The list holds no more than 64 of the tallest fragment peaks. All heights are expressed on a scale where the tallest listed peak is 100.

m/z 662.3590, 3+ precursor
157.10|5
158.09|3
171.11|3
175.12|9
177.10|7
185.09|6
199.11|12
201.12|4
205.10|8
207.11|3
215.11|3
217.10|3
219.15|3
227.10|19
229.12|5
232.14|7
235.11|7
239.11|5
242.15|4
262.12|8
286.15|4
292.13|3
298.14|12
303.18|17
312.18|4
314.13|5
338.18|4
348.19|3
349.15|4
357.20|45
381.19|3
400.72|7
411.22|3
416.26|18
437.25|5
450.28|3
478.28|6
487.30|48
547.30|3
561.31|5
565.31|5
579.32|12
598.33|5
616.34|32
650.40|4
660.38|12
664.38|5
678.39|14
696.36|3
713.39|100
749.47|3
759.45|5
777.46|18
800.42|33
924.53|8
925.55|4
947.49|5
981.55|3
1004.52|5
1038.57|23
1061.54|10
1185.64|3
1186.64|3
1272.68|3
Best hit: IGAVHTVVFGGFSPEALAGR (0.99)
Mass error: +1.1 ppm | Share of listed intensity explained: 95% | Bonds covered: 17 of 19 | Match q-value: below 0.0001 | Source protein: Acetyl-coenzyme A synthetase (acs, B6EN99) | Neutral mass: 1984.055 Da
Peak annotations:
m/z 175.12: y1
m/z 232.14: y2
m/z 303.18: y3
m/z 416.26: y4
m/z 487.30: y5
m/z 616.34: y6
m/z 713.39: y7
m/z 357.20: y7++
m/z 800.42: y8
m/z 400.72: y8++
m/z 947.49: y9
m/z 1004.52: y10
m/z 1061.54: y11
m/z 171.11: b2
m/z 242.15: b3
m/z 478.28: b5
m/z 579.32: b6
m/z 678.39: b7
m/z 777.46: b8
m/z 924.53: b9
m/z 981.55: b10
m/z 1038.57: b11
m/z 1185.64: b12
m/z 1272.68: b13
m/z 158.09: y1-NH3
m/z 215.11: y2-NH3
m/z 286.15: y3-NH3
m/z 598.33: y6-H2O
m/z 696.36: y7-NH3
m/z 348.19: y7-H2O++
m/z 561.31: b6-H2O
m/z 660.38: b7-H2O
m/z 759.45: b8-H2O
m/z 450.28: a5
m/z 650.40: a7
m/z 749.47: a8
m/z 157.10: internal-SP-CO
m/z 177.10: internal-FG-CO
m/z 185.09: internal-SP
m/z 199.11: internal-PE-CO
m/z 201.12: internal-TV
m/z 205.10: internal-FG
m/z 207.11: internal-FS-CO
m/z 217.10: internal-FS-H2O
m/z 227.10: internal-PE
m/z 235.11: internal-FS
m/z 239.11: internal-HT
m/z 262.12: internal-FGG
m/z 292.13: internal-GFS
m/z 298.14: internal-PEA
m/z 314.13: internal-SPE
m/z 338.18: internal-VHT
m/z 349.15: internal-GGFS
m/z 411.22: internal-PEAL
m/z 437.25: internal-VHTV
m/z 1186.64: b12 M+1

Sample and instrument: The biological material was derived from Aliivibrio salmonicida LFI1238. Sample details: strain: LFI1238; medium: minimal medium with 1% beta-chitin as sole carbon source; time: mid-exponential phase. Protease: trypsin. Spectra were acquired by HCD fragmentation; the instrument was Q Exactive.